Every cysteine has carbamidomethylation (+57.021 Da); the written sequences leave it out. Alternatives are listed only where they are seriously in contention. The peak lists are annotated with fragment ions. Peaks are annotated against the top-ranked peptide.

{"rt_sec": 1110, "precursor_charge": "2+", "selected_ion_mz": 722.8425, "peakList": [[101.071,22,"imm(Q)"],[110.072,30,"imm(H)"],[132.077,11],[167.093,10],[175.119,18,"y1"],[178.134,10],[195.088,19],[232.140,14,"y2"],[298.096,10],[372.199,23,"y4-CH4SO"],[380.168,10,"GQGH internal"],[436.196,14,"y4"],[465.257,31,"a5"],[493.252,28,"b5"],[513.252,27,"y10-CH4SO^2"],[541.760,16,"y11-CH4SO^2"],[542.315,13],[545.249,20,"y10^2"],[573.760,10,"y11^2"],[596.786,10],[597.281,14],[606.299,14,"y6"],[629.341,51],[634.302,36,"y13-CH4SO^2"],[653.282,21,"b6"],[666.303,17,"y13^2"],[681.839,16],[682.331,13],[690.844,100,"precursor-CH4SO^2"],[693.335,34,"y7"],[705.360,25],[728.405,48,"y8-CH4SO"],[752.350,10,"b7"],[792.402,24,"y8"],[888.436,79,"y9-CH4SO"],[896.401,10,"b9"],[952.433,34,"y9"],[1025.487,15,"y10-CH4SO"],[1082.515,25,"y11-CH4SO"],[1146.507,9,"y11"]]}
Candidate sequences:
#1 IGQGHCVSGIGM(ox)GR (high)
Modified residues: oxidation on M12; Monoisotopic mass: 1443.6711 Da; Precursor error: -0.5 ppm; Backbone bonds with an ion: 11 of 13; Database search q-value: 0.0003; Measured neutral mass: 1443.670 Da; Order not shown by the fragments: G2-Q3, G11-M12

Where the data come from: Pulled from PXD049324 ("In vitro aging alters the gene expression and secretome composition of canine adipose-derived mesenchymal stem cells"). The sample was taken from Canis lupus familiaris. 48 h serum-free DMEM conditioned medium; TCA/deoxycholate precipitation, DTT/IAA, trypsin digestion; EASY-nLC 1200 C18 2 h gradient; Q Exactive Plus DDA top-12. Sample conditions: strain: adipose-derived mesenchymal stem cells; material: secretome (conditioned culture medium); health: healthy donor; medium: serum-free DMEM low glucose, 48 h; extract: TCA/deoxycholate protein precipitation, trypsin digest. Protein digestion was performed with trypsin. Note that the instrument was Q Exactive Plus.